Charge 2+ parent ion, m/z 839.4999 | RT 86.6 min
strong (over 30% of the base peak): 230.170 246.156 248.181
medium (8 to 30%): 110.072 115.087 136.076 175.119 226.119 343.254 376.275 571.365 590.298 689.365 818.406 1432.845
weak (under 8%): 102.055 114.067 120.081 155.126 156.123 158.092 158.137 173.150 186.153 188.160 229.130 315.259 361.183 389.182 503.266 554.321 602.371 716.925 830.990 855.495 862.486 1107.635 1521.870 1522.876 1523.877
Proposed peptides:
1. [TMT6plex]-LLDK[TMT6plex]FIEDAR, 0.99
Modified residues: a TMT 6/10/11-plex tag on the N-terminus and a TMT 6/10/11-plex tag on K4; Monoisotopic mass: 1676.9867 Da; Cleavages seen: 5 of 9; Observed mass: 1676.985 Da
Annotated peaks: 102.055 -> imm E; 120.081 -> imm F; 158.092 -> y1-NH3; 175.119 -> y1; 229.130 -> y2-NH3; 230.170 -> cleaved tag; 246.156 -> y2; 315.259 -> a1; 343.254 -> b1; 361.183 -> y3; 554.321 -> y7++; 571.365 -> b3; 716.925 -> b8++; 830.990 -> p-NH3++; 1107.635 -> y7; 1432.845 -> b8

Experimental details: The material is from Bos taurus. The sample: material: serum. The sample was digested using trypsin. The spectra were recorded on Q Exactive.